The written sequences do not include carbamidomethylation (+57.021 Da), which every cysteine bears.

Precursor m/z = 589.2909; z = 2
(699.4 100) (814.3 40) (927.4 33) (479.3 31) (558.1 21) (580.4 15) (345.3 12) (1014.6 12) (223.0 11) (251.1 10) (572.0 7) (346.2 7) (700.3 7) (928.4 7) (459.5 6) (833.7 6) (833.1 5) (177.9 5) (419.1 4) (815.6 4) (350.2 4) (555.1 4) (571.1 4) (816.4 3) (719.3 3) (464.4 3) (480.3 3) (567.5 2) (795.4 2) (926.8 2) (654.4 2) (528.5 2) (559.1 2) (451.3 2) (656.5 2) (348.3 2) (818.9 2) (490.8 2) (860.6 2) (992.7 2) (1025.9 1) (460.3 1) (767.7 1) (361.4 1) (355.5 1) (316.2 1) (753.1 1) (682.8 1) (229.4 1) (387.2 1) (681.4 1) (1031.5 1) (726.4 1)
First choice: YSLDPE(+14.02)NPTK
Confidence: highly likely, 85%
Mods: methylation on E6 | Chemical formula: C52H80N12O19 | Explained intensity: 78% | Bond coverage: 6 of 9
Peak annotations: 223.0 a2+, 251.1 b2+, 345.3 y3+, 350.2 y6++, 459.5 y4+, 460.3 y4+ isotope, 464.4 y8++, 479.3 b4+, 480.3 b4+ isotope, 558.1 b5-H2O+, 559.1 b5-H2O+ isotope, 580.4 parent-H2O++, 699.4 y6+, 700.3 y6+ isotope, 719.3 b6+, 814.3 y7+, 927.4 y8+, 928.4 y8+ isotope, 1014.6 y9+

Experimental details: Sample source (organism): Homo sapiens. Experimental condition: strain: MCF-7; material: cells; extract: immunoprecipitate, in-gel trypsin digest. Protease: trypsin. MS2 resolution: low (0.5 m/z tolerance).